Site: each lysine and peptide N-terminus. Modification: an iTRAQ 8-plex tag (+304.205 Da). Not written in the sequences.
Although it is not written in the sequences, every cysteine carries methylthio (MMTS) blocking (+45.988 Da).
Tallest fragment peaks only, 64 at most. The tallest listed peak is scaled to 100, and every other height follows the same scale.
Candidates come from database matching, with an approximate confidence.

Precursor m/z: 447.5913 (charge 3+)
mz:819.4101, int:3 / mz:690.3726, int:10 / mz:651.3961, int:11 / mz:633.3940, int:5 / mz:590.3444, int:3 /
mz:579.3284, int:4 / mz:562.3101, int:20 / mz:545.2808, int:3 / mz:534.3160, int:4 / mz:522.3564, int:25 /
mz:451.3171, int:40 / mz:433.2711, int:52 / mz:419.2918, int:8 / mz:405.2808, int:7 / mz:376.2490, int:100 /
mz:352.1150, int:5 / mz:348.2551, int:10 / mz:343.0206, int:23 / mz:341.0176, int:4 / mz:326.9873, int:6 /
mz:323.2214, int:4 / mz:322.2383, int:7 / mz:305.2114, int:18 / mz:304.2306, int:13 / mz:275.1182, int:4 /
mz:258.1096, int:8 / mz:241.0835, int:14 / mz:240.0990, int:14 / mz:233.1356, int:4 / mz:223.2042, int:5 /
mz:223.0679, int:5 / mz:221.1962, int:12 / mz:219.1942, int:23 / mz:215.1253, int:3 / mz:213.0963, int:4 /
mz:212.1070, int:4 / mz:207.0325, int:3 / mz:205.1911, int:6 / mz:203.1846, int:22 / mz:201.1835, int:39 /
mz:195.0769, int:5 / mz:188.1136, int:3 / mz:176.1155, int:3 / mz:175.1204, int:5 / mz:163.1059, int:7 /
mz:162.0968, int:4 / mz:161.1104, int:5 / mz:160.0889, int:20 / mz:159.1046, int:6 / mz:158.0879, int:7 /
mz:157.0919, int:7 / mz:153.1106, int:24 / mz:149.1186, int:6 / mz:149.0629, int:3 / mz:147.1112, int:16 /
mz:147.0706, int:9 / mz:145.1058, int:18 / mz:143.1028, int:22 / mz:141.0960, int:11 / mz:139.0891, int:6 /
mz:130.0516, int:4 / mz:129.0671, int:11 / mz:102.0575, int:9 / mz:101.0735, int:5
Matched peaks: 451.3171 -> y1; 522.3564 -> y2; 376.2490 -> b1; 433.2711 -> b2; 562.3101 -> b3; 819.4101 -> b5; 633.3940 -> y3-NH3; 348.2551 -> a1; 405.2808 -> a2; 534.3160 -> a3; 305.2114 -> tag ion
Plausible peptides: {"AGEEQAK": "fairly high", "AGEQEAK": "very low"}
These differ by one swap of neighbours.
Mods: only the fixed ones; Monoisotopic mass: 1339.7557 Da; Precursor error: -2.7 ppm; Explained intensity: 37%; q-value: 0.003; Taxon: Homo sapiens; Measured neutral mass: 1339.752 Da; Order not shown by the fragments: E4-Q5

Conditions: This one is from Homo sapiens. Experimental condition: strain: Calu-3; material: cells. Digestion enzyme: trypsin. Which instrument? TripleTOF 5600.